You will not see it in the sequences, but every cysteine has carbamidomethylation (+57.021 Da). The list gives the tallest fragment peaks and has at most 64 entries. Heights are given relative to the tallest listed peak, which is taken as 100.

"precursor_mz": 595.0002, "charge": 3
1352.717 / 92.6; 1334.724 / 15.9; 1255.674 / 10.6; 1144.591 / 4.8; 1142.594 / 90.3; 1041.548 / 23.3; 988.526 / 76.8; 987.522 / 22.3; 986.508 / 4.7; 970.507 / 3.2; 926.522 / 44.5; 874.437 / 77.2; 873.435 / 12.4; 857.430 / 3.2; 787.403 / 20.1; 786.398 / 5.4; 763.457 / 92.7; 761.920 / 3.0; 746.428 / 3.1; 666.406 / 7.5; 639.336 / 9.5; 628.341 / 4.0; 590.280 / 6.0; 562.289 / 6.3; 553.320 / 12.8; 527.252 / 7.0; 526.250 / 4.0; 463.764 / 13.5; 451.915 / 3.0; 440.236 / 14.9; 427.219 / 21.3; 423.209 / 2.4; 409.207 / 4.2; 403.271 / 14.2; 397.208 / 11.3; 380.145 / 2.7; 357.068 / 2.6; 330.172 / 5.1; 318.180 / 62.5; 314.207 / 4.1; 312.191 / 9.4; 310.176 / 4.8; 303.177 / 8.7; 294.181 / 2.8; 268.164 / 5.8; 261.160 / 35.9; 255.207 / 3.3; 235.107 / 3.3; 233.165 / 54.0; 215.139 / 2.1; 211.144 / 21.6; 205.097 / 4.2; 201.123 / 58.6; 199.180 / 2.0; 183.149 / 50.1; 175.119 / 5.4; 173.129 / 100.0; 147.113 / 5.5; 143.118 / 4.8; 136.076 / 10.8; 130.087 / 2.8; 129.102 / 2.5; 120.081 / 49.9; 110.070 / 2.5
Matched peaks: y1 = 175.12, y2 = 303.18, y3 = 440.24, y4 = 553.32, y5 = 666.41, y6 = 763.46, y7 = 926.52, y7^2 = 463.76, y8 = 1041.55, y9 = 1142.59, y10 = 1255.67, y10^2 = 628.34, y13^2 = 761.92, b2 = 261.16, b3 = 318.18, y3-NH3 = 423.21, y6-NH3 = 746.43, y11-H2O = 1334.72, a2 = 233.17, internal LP-CO = 183.15, internal FG = 205.10, internal LP = 211.14, internal IT = 215.14, internal GLP = 268.16, internal PIT-H2O = 294.18, internal PIT = 312.19, internal TDY = 380.15, internal PITD = 427.22, internal PITDY = 590.28, Imm-H = 110.07, Imm-F = 120.08, Imm-Y = 136.08
Ranked matches:
1) LFGLPITDYPLLHQR	99%
Calculated mass: 1781.9828 Da | Explained intensity: 54% | Backbone bonds with an ion: 12 of 14 | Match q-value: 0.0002 | Protein: Male fertility factor kl3 (kl-3, A8Y5B7)
Likely interfering peptide: SLISFLESYK, 2+, precursor 593.82. Ions: y1 = 147.11, b2 = 201.12, y2 = 310.18, b3 = 314.21, y3 = 397.21, y4 = 526.25, y5 = 639.34, y6 = 786.40, y7 = 873.44

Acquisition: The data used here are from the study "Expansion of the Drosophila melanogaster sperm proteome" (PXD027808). Sample from Drosophila melanogaster. The sample: strain: w1118; material: sperm from seminal vesicles; time: 7 days old; medium: cornmeal medium. Cleaved with trypsin. Acquired on Q Exactive.